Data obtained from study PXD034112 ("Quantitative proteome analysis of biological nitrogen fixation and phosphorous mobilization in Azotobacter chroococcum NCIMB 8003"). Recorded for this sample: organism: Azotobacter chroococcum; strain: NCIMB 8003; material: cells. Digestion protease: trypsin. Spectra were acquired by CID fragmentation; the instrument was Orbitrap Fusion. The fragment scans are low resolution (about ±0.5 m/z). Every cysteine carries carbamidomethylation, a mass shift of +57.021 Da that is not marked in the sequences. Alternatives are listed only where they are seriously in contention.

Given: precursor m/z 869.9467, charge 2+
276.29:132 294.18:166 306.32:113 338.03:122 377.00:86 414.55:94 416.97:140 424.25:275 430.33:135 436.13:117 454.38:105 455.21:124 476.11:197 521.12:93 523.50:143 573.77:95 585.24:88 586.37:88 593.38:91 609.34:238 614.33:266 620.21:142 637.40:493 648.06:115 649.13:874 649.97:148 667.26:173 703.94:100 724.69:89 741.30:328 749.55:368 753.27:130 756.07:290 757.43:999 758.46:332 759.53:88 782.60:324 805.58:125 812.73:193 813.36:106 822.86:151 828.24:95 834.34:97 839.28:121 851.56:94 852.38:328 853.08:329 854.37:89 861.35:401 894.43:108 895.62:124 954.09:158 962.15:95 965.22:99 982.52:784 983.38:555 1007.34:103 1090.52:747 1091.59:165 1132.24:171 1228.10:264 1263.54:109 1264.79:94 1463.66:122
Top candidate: GGQGPDHPVHPAIAETR, probability 0.99
Theoretical neutral mass: 1737.8547 Da; Precursor mass error: +13.9 ppm; Share of listed intensity explained: 44%; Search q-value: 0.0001; Observed mass: 1737.879 Da
Assigned peaks:
276.29 → y2
476.11 → y4
614.33 → y11++
649.13 → b7
649.97 → b7 M+1
757.43 → y7
758.46 → y7 M+1
828.24 → b9-NH3
861.35 → parent-H2O++
894.43 → y8
982.52 → b10
983.38 → b10 M+1
1090.52 → y10
1091.59 → y10 M+1
1263.54 → b13
1463.66 → b15